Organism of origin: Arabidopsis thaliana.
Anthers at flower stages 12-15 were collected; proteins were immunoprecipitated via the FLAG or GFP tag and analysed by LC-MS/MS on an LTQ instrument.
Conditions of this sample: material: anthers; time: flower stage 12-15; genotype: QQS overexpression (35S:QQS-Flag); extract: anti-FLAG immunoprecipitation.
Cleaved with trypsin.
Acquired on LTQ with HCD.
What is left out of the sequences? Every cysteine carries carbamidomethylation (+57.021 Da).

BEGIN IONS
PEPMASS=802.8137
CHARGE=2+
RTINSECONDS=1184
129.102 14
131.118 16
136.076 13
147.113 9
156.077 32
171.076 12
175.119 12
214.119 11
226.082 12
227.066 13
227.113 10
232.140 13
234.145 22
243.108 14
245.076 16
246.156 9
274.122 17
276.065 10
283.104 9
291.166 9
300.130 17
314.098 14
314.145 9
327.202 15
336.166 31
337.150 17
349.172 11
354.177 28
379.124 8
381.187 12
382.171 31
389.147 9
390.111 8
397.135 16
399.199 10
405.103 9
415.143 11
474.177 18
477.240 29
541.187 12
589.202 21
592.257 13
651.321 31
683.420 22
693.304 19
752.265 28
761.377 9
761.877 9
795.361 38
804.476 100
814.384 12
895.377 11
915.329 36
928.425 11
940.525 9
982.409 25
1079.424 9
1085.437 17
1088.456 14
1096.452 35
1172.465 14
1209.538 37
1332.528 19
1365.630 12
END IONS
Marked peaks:
| m/z | ion |
|---|---|
| 136.076 | imm(Y) |
| 156.077 | y1 |
| 227.066 | b2-H2O |
| 227.113 | y2 |
| 245.076 | b2 |
| 314.098 | b3-H2O |
| 314.145 | y3 |
| 415.143 | b4-H2O |
| 474.177 | y4 |
| 589.202 | y5 |
| 752.265 | y6 |
| 915.329 | y7 |
| 1085.437 | y9 |
| 1172.465 | y10 |
Best hit: EDSTSGLYYDCSAH [99%]
Mods: only the fixed ones
Theoretical neutral mass: 1603.6097 Da
Mass error: +2.0 ppm
Cleavages seen: 10 of 13
Measured neutral mass: 1603.613 Da
Termini: one end was not made by the enzyme